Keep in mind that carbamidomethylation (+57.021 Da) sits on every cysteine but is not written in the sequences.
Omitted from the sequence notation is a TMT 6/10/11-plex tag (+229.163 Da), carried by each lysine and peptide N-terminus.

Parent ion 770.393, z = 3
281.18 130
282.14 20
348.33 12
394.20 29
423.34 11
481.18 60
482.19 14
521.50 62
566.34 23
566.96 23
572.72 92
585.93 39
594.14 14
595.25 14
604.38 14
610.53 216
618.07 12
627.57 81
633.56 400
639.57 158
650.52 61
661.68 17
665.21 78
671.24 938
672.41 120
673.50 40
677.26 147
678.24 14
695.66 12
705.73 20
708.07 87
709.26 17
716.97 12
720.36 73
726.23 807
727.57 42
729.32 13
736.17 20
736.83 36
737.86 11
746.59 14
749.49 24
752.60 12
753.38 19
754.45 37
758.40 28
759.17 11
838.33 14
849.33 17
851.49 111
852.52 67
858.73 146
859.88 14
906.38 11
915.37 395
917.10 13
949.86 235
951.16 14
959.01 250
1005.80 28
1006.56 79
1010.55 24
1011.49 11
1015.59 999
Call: KEEPVEEDGPM(ox)LSLFD, probability 0.99
Modified residues: oxidation on M11; Formula: C96[13C]8H163N19[15N]2O35S; Share of listed intensity explained: 20%; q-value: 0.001; Source protein: Large subunit ribosomal protein LP2 (PAPYR_6855, A0ABQ8UFR8); Residues whose order the peaks leave open: K1-V5, G9-M11, F15-D16
Identified fragments:
| m/z | ion |
|---|---|
| 281.18 | y2 |
| 394.20 | y3 |
| 481.18 | y4 |
| 482.19 | y4 iso1 |
| 521.50 | b5^2 |
| 585.93 | b6^2 |
| 650.52 | b7^2 |
| 708.07 | b8^2 |
| 727.57 | b9-H2O^2 |
| 858.73 | b11^2 |
| 915.37 | b12^2 |
| 949.86 | b13-H2O^2 or b13-NH3^2 |
| 1010.55 | y9 |
| 1011.49 | y9 iso1 |

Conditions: The sample was taken from Paratrimastix pyriformis. The sample: material: cells; tmt channels: differential centrifugation subcellular fractions (LOPIT). Protease for the digest: trypsin. Instrument and fragmentation method: Orbitrap Fusion, CID. Expect fragment mass errors of up to 0.5 m/z.